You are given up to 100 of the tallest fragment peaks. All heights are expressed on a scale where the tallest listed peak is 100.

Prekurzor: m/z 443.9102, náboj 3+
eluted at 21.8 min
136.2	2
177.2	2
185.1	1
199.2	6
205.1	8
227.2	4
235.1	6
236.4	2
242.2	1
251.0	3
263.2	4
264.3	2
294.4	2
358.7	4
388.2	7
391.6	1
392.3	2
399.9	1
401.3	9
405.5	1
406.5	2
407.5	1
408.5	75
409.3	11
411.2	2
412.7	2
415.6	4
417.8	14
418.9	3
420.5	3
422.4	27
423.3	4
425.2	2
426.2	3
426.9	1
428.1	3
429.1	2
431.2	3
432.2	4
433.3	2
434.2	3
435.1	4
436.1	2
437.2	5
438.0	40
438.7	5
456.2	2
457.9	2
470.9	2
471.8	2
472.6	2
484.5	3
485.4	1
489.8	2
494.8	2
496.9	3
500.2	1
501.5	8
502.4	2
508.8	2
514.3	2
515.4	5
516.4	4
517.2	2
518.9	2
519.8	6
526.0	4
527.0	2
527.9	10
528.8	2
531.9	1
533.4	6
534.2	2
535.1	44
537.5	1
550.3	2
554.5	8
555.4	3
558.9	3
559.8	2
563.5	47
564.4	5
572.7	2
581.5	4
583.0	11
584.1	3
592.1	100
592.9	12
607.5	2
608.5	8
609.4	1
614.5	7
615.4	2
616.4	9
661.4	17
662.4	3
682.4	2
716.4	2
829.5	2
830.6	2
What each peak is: y3 at 388.2; y4 at 501.5; y5 at 614.5; y9^2 at 527.9; y10^2 at 563.5; y11^2 at 592.1; b2 at 205.1; b8 at 829.5; y11-18^2 at 583.0; a2 at 177.2; prec-18^3 at 438.0; y4 isotope at 502.4; y5 isotope at 615.4
Assignment: FGASHSEIIIQK
Estimated probability: 99%
PTMs: none | Formula: C60H96N16O18 | Precursor mass error: -0.1 ppm | Share of listed intensity explained: 36% | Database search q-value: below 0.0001 | Neutral mass: 1328.709 Da

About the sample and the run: The sample material stems from Eubacterium limosum. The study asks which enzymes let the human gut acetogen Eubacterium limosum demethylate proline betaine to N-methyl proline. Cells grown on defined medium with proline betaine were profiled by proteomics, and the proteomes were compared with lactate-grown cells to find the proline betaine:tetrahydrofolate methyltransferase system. Sample details: strain: ATCC 8486; material: cells; medium: defined medium with 50 mM proline betaine; treatment: growth substrate proline betaine. The digesting enzyme was trypsin. Mass spectrometer used: Orbitrap Fusion. Fragment masses are of low resolution, good to about 0.5 m/z.